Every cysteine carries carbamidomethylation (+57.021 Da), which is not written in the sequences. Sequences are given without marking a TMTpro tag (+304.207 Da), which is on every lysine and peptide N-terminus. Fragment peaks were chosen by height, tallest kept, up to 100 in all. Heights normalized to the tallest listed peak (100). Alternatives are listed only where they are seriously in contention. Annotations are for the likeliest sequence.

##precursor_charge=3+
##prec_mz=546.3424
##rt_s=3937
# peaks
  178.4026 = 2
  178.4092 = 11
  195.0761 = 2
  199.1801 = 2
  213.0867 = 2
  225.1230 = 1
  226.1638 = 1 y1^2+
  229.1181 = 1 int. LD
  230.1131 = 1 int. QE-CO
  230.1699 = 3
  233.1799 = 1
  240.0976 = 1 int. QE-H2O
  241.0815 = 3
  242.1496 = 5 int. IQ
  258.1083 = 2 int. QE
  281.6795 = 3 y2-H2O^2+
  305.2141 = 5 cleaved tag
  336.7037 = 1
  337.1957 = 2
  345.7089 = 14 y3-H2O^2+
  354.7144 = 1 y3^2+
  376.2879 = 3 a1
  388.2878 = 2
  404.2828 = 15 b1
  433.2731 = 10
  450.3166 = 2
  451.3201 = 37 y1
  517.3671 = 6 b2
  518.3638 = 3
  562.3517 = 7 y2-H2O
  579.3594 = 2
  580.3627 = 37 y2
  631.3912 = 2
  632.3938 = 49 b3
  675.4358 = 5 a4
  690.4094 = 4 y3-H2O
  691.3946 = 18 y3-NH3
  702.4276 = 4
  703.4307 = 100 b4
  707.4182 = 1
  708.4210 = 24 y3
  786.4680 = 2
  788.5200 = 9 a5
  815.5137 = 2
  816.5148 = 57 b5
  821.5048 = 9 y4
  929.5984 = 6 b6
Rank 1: VLDAIIQEK, probability 0.99
Modifications: only the fixed ones | Chemical formula: C62[13C]14H131N13[15N]4O21 | Calculated monoisotopic mass: 1636.0057 Da | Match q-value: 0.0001 | Protein match: Structural maintenance of chromosomes protein 4 (SMC4, Q9NTJ3) | Residues: 599-607

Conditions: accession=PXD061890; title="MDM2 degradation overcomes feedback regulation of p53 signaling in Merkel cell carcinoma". Sample species: Homo sapiens. Proteins were cut into peptides with trypsin. The fragmentation method was HCD, and the measurements were made on Orbitrap Fusion Lumos.